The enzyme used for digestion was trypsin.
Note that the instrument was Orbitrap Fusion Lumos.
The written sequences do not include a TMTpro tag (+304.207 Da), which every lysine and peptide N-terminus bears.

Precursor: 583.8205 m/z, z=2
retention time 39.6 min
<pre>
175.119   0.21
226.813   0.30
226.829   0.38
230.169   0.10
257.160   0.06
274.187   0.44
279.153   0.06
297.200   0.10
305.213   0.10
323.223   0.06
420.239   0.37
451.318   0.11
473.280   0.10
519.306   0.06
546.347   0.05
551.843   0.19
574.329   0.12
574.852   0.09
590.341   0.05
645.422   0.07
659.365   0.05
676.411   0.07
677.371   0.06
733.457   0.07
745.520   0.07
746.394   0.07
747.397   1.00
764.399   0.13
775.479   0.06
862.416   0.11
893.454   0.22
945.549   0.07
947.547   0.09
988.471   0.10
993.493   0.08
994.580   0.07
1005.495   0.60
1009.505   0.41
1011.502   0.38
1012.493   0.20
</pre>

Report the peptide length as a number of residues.
Residue count: 8.

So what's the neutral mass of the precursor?
Result 1165.626 Da; calc: (m/z − 1.00728) × 2.

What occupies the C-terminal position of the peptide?
That is arginine (R).

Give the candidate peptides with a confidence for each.
N(+0.98)GLSSEVR (99%)

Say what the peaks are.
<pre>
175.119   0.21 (y1)
226.813   0.30 (?)
226.829   0.38 (?)
230.169   0.10 (?)
257.160   0.06 (y2-NH3)
274.187   0.44 (y2)
279.153   0.06 (?)
297.200   0.10 (?)
305.213   0.10 (cleaved tag)
323.223   0.06 (?)
420.239   0.37 (b1)
451.318   0.11 (?)
473.280   0.10 (?)
519.306   0.06 (?)
546.347   0.05 (?)
551.843   0.19 (?)
574.329   0.12 (?)
574.852   0.09 (?)
590.341   0.05 (b3)
645.422   0.07 (?)
659.365   0.05 (b4-H2O)
676.411   0.07 (?)
677.371   0.06 (b4)
733.457   0.07 (?)
745.520   0.07 (?)
746.394   0.07 (b5-H2O)
747.397   1.00 (y7)
764.399   0.13 (b5)
775.479   0.06 (?)
862.416   0.11 (?)
893.454   0.22 (b6)
945.549   0.07 (?)
947.547   0.09 (?)
988.471   0.10 (?)
993.493   0.08 (?)
994.580   0.07 (?)
1005.495   0.60 (?)
1009.505   0.41 (?)
1011.502   0.38 (?)
1012.493   0.20 (?)
</pre>

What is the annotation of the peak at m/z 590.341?
m/z 590.341 is due to b3, that is, the first 3 residues (NGL), charge 1+.

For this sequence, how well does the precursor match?
That is an error of +0.1 ppm, since the calculated m/z is 583.8205.

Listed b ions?
b1, b3, b4, b5 and b6.

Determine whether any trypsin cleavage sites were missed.
There are none.